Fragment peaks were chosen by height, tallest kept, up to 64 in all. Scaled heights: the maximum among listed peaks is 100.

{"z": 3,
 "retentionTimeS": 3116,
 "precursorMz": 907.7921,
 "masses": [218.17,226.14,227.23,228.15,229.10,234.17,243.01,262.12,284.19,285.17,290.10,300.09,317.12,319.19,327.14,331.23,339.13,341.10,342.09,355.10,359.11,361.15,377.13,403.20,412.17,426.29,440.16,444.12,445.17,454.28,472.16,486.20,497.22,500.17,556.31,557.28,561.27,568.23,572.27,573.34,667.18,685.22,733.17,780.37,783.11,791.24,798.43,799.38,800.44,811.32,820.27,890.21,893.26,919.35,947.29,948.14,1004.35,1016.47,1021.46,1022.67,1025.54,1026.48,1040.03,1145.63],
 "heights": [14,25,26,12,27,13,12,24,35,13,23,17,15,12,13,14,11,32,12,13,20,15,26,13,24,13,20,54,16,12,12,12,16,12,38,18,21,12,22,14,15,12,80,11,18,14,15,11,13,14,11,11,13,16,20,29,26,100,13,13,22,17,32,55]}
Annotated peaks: {"y2 +SK": 234.17, "y4 +PL": 444.12, "y5 +K": 572.27, "y6 +L": 685.22, "y7 +L": 798.43, "y10 +GAV": 1025.54, "y15++": 733.17, "b2 +C[Carbamidomethyl]E": 290.10, "b3 +S": 377.13, "y4 isotope": 445.17, "y10 isotope": 1026.48}
First choice: C[Carbamidomethyl]ESFGQGGDGYVPGEGVGAVLLKPLSK (confidence 90%)
Calculated mass: 2720.3480 Da
Source protein: Polyketide synthase PksL (pksL, Q05470)
Residues: 2154-2180
Protein's organism: Bacillus subtilis
Neutral mass: 2720.354 Da
Residues the ladder does not order: C1-E2, F4-V12, P13-V17, G18-V20, P24-L25, S26-K27

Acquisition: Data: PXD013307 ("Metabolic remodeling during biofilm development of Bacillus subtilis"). The sample was sourced from Bacillus subtilis subsp. subtilis NCIB 3610 = ATCC 6051 = DSM 10. Digest: trypsin. Fragmented by HCD. Fragment tolerance: 0.5 m/z.